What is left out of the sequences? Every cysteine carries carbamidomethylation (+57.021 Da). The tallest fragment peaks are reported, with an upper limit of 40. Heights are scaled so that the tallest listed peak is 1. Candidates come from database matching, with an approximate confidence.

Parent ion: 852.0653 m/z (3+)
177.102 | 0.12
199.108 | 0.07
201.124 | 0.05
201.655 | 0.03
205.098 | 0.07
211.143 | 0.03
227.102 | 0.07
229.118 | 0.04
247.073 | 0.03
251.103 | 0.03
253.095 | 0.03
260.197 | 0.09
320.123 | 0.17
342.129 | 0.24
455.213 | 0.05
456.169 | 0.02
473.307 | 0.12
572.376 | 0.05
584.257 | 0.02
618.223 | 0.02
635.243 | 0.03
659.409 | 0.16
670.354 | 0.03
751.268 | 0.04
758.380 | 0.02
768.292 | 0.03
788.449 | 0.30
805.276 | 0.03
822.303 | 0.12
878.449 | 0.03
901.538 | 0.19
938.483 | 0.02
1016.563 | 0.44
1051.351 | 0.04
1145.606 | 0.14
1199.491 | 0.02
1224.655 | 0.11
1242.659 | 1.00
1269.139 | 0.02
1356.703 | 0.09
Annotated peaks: 260.20 is y2 +LK, 473.31 is y4 +NV, 572.38 is y5 +V, 659.41 is y6 +S, 788.45 is y7 +E, 901.54 is y8 +I, 1016.56 is y9 +D, 1145.61 is y10 +E, 1242.66 is y11 +P, 1356.70 is y12 +N, 205.10 is b2 +GF, 320.12 is b3 +D, 768.29 is b7, 1224.66 is y11-H2O, 751.27 is b7-NH3, 822.30 is b8-NH3, 177.10 is a2, 199.11 is int. PE-CO, 201.12 is int. DI-CO, 227.10 is int. PE, 229.12 is int. DI, 247.07 is int. MD, 342.13 is int. PED, 455.21 is int. PEDI, 456.17 is int. NPED, 584.26 is int. PEDIE
ID: GFDYGNNAMDINPEDIESVNVLK, probability 0.99
Elemental formula: C110H168N28O40S | Monoisotopic mass: 2553.1693 Da | Precursor error: +1.9 ppm | Intensity explained: 91% | Organism: Flavobacterium johnsoniae | Observed mass: 2553.174 Da | Order not fixed by the main ion series: G1-F2, Y4-N7, A8-I11, N20-V21, L22-K23

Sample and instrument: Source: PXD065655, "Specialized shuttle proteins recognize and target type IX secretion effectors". The sample material stems from Flavobacterium johnsoniae. The sample: strain: CJ1827 (streptomycin-resistant derivative of ATCC 17061); material: cell lysate; medium: Casitone Yeast Extract (CYE); extract: anti-GFP co-immunoprecipitation after DSSO cross-linking. Proteins were cut into peptides with trypsin. Mass spectrometer: Q Exactive Plus. Fragment peaks have been charge-reduced to 1+ wherever their charge could be determined.